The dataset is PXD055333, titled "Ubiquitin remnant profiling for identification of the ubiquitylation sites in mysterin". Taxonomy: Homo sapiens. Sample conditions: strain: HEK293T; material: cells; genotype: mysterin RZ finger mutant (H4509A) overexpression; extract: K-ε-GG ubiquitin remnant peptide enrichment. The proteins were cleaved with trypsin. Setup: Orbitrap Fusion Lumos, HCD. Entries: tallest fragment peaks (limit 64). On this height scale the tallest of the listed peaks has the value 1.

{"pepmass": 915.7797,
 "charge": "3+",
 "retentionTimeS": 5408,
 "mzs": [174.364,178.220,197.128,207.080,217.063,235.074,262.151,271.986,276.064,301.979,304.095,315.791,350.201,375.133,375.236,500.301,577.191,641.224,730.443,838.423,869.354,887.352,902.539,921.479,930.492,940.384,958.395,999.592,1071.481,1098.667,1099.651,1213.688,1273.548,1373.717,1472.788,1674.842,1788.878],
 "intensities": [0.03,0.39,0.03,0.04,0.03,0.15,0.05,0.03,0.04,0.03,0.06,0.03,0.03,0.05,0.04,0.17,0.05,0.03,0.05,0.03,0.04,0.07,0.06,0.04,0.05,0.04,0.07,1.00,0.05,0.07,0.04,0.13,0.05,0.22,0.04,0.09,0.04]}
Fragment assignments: y2 +SR 262.151, y3 +I 375.236, y7 902.539, y8 +P 999.592, y8^2 500.301, y9 +V 1098.667, y10 +D 1213.688, y11 +C[Carbamidomethyl] 1373.717, y12 +V 1472.788, y14 +SD 1674.842, b2 +M[Oxidation]S 235.074, b6 641.224, b8 +FV 887.352, b9 +A 958.395, b10 +L 1071.481, b12 +SD 1273.548, y16-17^2 921.479, b2-18 217.063, b3-18 304.095, b8-18 869.354, b9-18 940.384, a2 207.080, internal-VP 197.128, internal-C[Carbamidomethyl]D 276.064, internal-DVC[Carbamidomethyl] 375.133
Candidate: M[Oxidation]SSFGDFVALSDVC[Carbamidomethyl]DVPTAK[GG]IISR (99%)
PTMs: oxidation on M1, carbamidomethylation on C14 and a diglycine remnant of ubiquitin on K20
Molecular formula: C118H189N31O40S2
Monoisotopic mass: 2744.3150 Da
Precursor error: +0.8 ppm
Explained intensity: 77%
Cleavages seen: 13 of 23
Protein match: Bifunctional purine biosynthesis protein ATIC (ATIC, P31939)
Location: 312-335
Protein's organism: Homo sapiens
Measured neutral mass: 2744.317 Da
Order not shown by the fragments: M1-S2, S3-D6, F7-V8, S11-D12, T18-I21, S23-R24